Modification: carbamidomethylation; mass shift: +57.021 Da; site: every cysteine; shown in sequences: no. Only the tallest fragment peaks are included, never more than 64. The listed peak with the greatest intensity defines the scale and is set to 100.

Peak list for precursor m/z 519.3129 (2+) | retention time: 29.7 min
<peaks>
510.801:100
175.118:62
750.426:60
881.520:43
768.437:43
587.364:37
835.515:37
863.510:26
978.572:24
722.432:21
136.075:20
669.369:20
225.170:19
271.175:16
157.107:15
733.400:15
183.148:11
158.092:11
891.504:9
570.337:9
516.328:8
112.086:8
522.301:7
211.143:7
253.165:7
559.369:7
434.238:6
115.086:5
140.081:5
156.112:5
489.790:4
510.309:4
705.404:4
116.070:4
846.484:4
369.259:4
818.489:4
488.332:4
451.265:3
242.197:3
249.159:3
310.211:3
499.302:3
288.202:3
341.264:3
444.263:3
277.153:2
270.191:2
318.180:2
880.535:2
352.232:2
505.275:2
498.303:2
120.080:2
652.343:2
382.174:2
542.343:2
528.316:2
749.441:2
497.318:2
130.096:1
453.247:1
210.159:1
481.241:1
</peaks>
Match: RIVFAYLR
Probability: 99%
Modifications: none; Bonds covered: 7 of 7; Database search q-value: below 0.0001; Protein: Large ribosomal subunit protein bL17 (rplQ, A5FN14); Residues: 64-71; Observed mass: 1036.611 Da; Stretches of unproven order: none
Explained peaks: 175.12 [y1]; 288.20 [y2]; 451.27 [y3]; 522.30 [y4]; 669.37 [y5]; 768.44 [y6]; 881.52 [y7]; 270.19 [b2]; 369.26 [b3]; 516.33 [b4]; 587.36 [b5]; 750.43 [b6]; 863.51 [b7]; 157.11 [y1-H2O]; 158.09 [y1-NH3]; 271.18 [y2-NH3]; 434.24 [y3-NH3]; 505.28 [y4-NH3]; 652.34 [y5-NH3]; 253.17 [b2-NH3]; 352.23 [b3-NH3]; 499.30 [b4-NH3]; 570.34 [b5-NH3]; 733.40 [b6-NH3]; 846.48 [b7-NH3]; 242.20 [a2]; 341.26 [a3]; 488.33 [a4]; 559.37 [a5]; 722.43 [a6]; 835.52 [a7]; 510.31 [prec-H2O++]; 510.80 [prec-NH3++]; 249.16 [internal-YL-CO]; 277.15 [internal-YL]; 318.18 [internal-VFA]; 382.17 [internal-FAY]; 481.24 [internal-VFAY]; 112.09 [imm(R-NH3)]; 120.08 [imm(F)]; 136.08 [imm(Y)]

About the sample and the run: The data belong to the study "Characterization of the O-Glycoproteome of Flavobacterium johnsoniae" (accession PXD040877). The sample under study is from Flavobacterium johnsoniae UW101. The study characterises the O-glycoproteome of the gliding Bacteroidota bacterium Flavobacterium johnsoniae, identifying glycosylation sites and the major glycan structure. Cells were fractionated into membrane (cell envelope), soluble and culture fluid fractions. Each fraction was separated by SDS-PAGE into 12 bands and analysed. Digestion protease: trypsin. For these measurements the instrument was Orbitrap Fusion Lumos.